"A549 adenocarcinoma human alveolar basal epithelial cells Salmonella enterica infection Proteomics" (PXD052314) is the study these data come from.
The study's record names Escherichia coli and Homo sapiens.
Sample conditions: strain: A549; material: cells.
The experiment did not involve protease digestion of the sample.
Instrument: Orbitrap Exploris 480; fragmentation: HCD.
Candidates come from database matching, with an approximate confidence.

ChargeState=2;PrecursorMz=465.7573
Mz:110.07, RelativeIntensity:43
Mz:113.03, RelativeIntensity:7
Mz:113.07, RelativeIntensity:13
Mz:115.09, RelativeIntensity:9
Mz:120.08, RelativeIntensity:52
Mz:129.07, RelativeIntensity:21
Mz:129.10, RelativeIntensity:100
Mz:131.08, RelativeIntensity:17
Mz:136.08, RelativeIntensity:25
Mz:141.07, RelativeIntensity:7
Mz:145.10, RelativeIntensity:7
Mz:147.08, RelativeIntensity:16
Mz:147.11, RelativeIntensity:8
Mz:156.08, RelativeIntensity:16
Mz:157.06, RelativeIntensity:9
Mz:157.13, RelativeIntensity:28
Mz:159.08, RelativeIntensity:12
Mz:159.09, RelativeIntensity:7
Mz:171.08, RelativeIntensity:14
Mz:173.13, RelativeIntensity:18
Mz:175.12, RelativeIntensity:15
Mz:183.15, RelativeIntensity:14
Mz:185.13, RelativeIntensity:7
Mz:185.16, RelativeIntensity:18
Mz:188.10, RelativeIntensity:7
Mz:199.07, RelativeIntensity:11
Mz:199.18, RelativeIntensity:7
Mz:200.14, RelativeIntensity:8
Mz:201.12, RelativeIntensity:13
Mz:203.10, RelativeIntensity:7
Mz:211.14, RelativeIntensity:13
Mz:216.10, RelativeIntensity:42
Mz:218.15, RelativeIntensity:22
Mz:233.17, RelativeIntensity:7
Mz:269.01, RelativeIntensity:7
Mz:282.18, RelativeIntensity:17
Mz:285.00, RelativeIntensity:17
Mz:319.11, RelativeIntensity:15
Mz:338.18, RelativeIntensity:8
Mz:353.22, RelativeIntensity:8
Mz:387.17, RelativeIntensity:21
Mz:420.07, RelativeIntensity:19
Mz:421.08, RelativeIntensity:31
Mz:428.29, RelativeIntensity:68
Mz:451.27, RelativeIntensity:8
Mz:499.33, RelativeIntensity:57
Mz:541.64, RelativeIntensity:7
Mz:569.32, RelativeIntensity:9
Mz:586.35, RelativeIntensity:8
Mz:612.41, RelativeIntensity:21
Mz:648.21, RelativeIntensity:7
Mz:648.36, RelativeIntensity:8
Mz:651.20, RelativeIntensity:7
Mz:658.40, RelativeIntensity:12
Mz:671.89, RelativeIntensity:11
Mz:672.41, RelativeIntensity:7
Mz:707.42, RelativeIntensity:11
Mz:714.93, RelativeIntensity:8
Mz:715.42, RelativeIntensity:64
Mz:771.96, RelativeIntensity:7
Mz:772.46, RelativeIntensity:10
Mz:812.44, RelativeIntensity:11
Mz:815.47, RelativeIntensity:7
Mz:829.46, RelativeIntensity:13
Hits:
1) TNCLAPLAK: confident, 99%
Modified residues: none
Bonds covered: 7 of 8
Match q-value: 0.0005
Order not fixed by the main ion series: P6-L7
What each peak is:
129.10	y1-H2O
428.29	y4
715.42	y7
499.33	y5
216.10	b2
218.15	y2
612.41	y6
282.18	int(LAP)
319.11	b3
201.12	y2-NH3
829.46	y8
812.44	y8-NH3
199.07	b2-NH3
147.11	y1
200.14	y2-H2O
353.22	int(APLA)
188.10	a2